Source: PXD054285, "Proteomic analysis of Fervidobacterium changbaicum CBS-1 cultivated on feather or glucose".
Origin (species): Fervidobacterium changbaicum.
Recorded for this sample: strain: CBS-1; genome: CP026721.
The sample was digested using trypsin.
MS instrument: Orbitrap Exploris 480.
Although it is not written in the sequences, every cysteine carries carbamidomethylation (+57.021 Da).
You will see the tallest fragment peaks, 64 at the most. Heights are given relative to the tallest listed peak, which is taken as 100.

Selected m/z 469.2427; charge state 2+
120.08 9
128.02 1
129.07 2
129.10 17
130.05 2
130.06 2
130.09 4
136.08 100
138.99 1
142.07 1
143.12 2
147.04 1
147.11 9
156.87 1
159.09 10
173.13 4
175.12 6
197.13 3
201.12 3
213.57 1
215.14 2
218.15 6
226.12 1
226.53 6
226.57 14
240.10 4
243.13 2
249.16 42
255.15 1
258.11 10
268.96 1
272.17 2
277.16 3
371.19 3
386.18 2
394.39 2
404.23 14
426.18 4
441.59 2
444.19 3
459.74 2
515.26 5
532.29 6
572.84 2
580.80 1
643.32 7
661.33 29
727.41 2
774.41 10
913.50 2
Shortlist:
  YIEQWAK (prob. 99%)
Modifications: none | Elemental formula: C45H64N10O12 | Calculated monoisotopic mass: 936.4705 Da | Precursor error: +0.4 ppm | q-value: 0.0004 | From protein: ABC transporter substrate-binding protein (CBS1_04840, A0ABX5QRL8) | Position in protein: 458-464 | Measured neutral mass: 936.471 Da | Order not fixed by the main ion series: none
Peak identities:
- y1-H2O, 129.10
- y1-NH3, 130.09
- imm. Y, 136.08
- y1, 147.11
- imm. W, 159.09
- y2-NH3, 201.12
- internal IE-CO, 215.14
- y2, 218.15
- internal EQ-H2O, 240.10
- internal IE, 243.13
- a2, 249.16
- internal EQ, 258.11
- b2, 277.16
- internal IEQ, 371.19
- y3, 404.23
- internal EQW-H2O, 426.18
- internal EQW, 444.19
- y4-NH3, 515.26
- y4, 532.29
- y5-H2O, 643.32
- y5, 661.33
- y6, 774.41